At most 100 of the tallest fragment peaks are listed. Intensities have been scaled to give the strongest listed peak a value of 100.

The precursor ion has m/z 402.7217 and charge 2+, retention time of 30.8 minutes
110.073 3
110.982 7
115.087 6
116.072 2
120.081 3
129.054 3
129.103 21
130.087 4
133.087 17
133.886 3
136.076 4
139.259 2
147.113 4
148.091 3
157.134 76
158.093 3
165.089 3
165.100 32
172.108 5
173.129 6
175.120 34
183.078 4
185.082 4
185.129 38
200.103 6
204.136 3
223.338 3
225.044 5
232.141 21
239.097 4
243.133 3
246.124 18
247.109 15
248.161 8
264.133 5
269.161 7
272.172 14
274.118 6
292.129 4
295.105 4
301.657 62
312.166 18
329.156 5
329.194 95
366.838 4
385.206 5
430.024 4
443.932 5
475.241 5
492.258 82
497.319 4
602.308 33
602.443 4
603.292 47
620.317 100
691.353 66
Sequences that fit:
  LAQYPGR [0.99]
Modified residues: none | Formula: C36H57N11O10 | Calculated monoisotopic mass: 803.4290 Da | Protein match: Vesicle-trafficking protein SEC22c (SEC22C, Q9BRL7) | Position in protein: 44-50
Labelled peaks: 175.120 y_1; 232.141 y_2; 329.194 y_3; 492.258 y_4; 620.317 y_5; 691.353 y_6; 185.129 b_2; 158.093 y_1-NH3; 312.166 y_3-NH3; 603.292 y_5-NH3; 157.134 a_2; 172.108 int(AQ-CO); 200.103 int(AQ); 264.133 int(QY-CO); 292.129 int(QY); 136.076 imm. Y

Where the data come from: The sample was prepared from Homo sapiens. Peptides were produced with trypsin as the protease. The fragments were produced by HCD.